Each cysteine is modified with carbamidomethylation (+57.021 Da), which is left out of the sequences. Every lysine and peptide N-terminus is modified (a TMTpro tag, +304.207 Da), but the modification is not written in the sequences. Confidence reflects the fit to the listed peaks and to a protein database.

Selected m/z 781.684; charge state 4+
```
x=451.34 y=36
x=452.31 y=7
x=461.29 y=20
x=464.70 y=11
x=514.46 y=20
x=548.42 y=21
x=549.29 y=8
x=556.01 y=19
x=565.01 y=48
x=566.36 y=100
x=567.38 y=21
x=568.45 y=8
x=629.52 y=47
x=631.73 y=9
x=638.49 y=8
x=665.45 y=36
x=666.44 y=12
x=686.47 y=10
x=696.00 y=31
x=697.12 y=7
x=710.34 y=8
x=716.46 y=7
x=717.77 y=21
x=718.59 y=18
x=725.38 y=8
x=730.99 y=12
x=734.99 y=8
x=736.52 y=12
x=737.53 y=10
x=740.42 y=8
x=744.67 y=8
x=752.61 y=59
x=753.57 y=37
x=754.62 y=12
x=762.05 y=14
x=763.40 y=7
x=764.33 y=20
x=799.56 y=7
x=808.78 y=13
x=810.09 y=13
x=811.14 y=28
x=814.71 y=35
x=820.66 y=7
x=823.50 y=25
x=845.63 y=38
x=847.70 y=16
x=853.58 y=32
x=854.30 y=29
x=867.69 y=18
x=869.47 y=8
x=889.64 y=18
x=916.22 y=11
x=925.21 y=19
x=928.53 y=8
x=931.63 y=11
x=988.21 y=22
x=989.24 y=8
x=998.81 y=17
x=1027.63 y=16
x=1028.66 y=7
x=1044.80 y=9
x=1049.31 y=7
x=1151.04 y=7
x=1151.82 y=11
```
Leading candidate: GVPQIEVTFDIDAN[Deamidated]GILNVSAVDK
P(correct): 95%
Mods: deamidation on N14; Calculated monoisotopic mass: 3122.6996 Da; Matched intensity: 54%; Bond coverage: 19 of 23; Source protein: Heat shock cognate 71 kDa protein (HSPA8, P11142); Position in protein: 470-493; Organism: Homo sapiens
Peak identities: {"451.34": "y1", "452.31": "y1 isotope", "461.29": "b2", "565.01": "b8++", "566.36": "y2", "567.38": "y2 isotope", "665.45": "y3", "666.44": "y3 isotope", "686.47": "b4", "696.00": "b10++", "736.52": "y4", "752.61": "b11++", "799.56": "b5", "810.09": "b12++", "811.14": "y13++", "823.50": "y5", "845.63": "b13++", "867.69": "y14++", "925.21": "y15++", "928.53": "b6", "931.63": "b15++", "988.21": "b16++", "998.81": "y16++", "1027.63": "b7", "1028.66": "b7 isotope", "1044.80": "b17++", "1049.31": "y17++", "1151.04": "b19++"}

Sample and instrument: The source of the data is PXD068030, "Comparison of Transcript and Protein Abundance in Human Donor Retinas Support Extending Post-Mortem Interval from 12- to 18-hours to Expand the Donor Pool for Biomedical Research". Species sampled: Homo sapiens. Conditions of this sample: material: retina (macular punch inferior to fovea); mixed in multiplex: post-mortem interval 12 h and 18 h, 7 donors; fraction: high pH fraction 27% acetonitrile. Enzymatic digestion was performed using trypsin. Instrument and fragmentation method: Orbitrap Eclipse, CID. Fragments were measured at unit resolution, so match them within 0.5 m/z.